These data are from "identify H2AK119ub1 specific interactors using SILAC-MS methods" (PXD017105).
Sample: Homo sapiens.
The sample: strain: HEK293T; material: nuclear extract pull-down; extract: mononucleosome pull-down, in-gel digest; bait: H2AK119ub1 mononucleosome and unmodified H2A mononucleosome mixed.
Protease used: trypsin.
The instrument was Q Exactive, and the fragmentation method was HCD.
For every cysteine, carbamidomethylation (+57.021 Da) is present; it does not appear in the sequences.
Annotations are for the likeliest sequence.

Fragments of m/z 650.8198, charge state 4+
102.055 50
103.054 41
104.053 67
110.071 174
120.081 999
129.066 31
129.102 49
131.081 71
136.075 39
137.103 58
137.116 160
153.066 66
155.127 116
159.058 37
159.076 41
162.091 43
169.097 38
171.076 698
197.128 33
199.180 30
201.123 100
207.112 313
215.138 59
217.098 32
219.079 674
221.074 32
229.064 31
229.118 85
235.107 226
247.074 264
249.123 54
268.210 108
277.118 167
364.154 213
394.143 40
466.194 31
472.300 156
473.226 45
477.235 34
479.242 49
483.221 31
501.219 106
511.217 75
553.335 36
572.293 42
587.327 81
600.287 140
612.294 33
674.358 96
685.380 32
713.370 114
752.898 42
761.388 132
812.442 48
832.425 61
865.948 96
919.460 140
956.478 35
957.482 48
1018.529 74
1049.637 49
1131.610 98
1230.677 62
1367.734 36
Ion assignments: y1 +K[Label:13C(6)15N(2)] (155.127), y2 +I (268.210), y4 +GF (472.300), y5 +D (587.327), y6 +S (674.358), y7 +S (761.388), y8 +A (832.425), y9 +S (919.460), y10 +V (1018.529), y11 +I (1131.610), y12 +V (1230.677), y13 +H (1367.734), y14++ +H (752.898), y16++ +PE (865.948), b2 +DM (247.074), b3 +F (394.143), y1-H2O (137.116), b2-H2O (229.064), a2 (219.079), int. SA-CO (131.081), int. SA (159.076), int. FS-CO (207.112), int. FS-H2O (217.098), int. FS (235.107), int. FE-CO (249.123), int. FE (277.118), int. SFEI (477.235), int. PEHH (501.219), int. FSFE (511.217), int. PEHHV (600.287), int. PEHHVI (713.370), immonium E (102.055), immonium M (104.053), immonium H (110.071), immonium F (120.081)
Candidate sequences:
#1 DMFSFEIPEHHVIVSASSDGFIK[Label:13C(6)15N(2)] - 99%
Molecular formula: C112[13C]6H174N26[15N]2O36S
Calculated mass: 2599.2508 Da
Mass error: -0.3 ppm
Explained intensity: 71%
Organism: Homo sapiens
Observed mass: 2599.250 Da